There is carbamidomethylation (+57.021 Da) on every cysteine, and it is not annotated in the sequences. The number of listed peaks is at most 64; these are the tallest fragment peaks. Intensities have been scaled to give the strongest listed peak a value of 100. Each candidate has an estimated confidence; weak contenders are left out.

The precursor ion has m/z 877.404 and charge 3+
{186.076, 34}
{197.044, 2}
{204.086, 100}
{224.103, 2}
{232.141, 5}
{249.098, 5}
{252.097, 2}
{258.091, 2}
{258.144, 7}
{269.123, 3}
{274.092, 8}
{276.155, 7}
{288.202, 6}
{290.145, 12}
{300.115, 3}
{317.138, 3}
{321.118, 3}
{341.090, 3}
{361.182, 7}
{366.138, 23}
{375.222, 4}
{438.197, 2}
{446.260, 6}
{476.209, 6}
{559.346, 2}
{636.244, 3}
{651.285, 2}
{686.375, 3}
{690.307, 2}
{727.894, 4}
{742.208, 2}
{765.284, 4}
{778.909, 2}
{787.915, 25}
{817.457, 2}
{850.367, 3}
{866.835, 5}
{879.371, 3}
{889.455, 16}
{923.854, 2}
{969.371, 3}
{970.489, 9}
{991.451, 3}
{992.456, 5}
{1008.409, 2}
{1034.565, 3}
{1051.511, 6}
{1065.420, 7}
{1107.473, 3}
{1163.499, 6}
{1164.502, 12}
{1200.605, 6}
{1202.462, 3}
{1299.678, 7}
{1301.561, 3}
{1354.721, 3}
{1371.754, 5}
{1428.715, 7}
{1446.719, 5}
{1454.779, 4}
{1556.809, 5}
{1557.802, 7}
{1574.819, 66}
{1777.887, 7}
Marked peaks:
oxonium HexNAc-H2O 186.08
oxonium HexNAc 204.09
y2-H2O 258.14
y2 276.16
b2-NH3 300.12
b2 317.14
oxonium HexHexNAc 366.14
y3 375.22
y4 446.26
y5 559.35
Y0^2 686.38
Y1^2 787.92
Y2^2 889.46
Y3^2 970.49
Y4^2 1051.51
Y0 1371.75
Y1 1574.82
Y2 1777.89
Ranked matches:
* CRPINATLAVEK, glycosylated (about 1257 Da of glycan, composition uncertain), taking the precursor as the M+1 isotope peak	probable, 90%

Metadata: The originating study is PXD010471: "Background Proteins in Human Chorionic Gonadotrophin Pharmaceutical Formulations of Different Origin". Species: Homo sapiens. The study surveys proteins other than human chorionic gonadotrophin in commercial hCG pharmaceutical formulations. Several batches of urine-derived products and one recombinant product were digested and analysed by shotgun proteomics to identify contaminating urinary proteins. The proteins were cleaved with trypsin. Spectra were acquired by HCD fragmentation; the instrument was Q Exactive.